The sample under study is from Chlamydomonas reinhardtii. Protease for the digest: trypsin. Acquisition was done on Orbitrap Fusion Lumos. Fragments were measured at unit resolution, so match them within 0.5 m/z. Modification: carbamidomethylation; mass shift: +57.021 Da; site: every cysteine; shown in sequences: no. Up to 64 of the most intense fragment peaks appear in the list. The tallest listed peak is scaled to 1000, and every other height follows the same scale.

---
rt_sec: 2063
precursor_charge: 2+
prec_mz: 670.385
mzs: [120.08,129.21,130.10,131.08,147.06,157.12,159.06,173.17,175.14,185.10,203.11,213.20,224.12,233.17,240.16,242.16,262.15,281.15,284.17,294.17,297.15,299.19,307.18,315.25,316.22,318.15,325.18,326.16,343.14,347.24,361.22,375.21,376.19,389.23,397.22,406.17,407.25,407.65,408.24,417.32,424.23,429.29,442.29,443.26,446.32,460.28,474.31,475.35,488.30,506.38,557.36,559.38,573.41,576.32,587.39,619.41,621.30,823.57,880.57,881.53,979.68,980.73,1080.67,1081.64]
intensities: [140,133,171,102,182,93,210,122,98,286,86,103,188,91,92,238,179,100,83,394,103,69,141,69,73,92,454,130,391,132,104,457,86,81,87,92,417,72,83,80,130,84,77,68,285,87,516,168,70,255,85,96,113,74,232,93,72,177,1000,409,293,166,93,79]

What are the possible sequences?
GTTTVGGFLVLFK (0.99)

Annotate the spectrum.
y_1 = 147.06, y_2 = 294.17, y_3 = 407.25, y_4 = 506.38, y_5 = 619.41, y_7 = 823.57, y_8 = 880.57, y_9 = 979.68, y_10 = 1080.67, b_2 = 159.06, b_4 = 361.22, b_5 = 460.28, y_1-H2O = 129.21, y_1-NH3 = 130.10, y_3-H2O = 389.23, y_4-H2O = 488.30, b_3-H2O = 242.16, b_4-H2O = 343.14, b_5-H2O = 442.29, imm. F = 120.08, y_8 13C = 881.53, y_9 13C = 980.73, y_10 13C = 1081.64

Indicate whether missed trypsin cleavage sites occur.
No missed cleavages.

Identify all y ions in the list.
y1, y2, y3, y4, y5, y7, y8, y9 and y10.

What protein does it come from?
Pherophorin domain-containing protein (CHLRE_06g258800v5, A0A2K3DMI5), residues 116 to 128; number of other genes with the same peptide: 1.

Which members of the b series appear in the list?
b2, b4 and b5.